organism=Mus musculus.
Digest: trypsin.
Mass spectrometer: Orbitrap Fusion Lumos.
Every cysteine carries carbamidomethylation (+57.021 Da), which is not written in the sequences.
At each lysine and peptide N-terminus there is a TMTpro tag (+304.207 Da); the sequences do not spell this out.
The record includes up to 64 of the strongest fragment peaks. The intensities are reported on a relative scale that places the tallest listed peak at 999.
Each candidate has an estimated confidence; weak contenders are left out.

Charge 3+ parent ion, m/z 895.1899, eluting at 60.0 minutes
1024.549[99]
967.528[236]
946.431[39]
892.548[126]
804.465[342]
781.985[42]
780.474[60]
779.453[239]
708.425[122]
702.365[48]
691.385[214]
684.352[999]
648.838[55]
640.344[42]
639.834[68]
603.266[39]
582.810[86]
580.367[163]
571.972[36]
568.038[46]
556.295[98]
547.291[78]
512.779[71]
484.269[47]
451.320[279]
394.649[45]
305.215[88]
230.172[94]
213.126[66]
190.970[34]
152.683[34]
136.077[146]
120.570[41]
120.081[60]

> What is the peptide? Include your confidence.
AWELYGSANAVVLLIAQEK - high, 99%

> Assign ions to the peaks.
mz,ion
451.32,y1
580.37,y2
708.43,y3
892.55,y5
691.39,b3
804.47,b4
967.53,b5
1024.55,b6
136.08,immonium Y
305.22,cleaved tag

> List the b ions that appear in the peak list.
b3, b4, b5 and b6.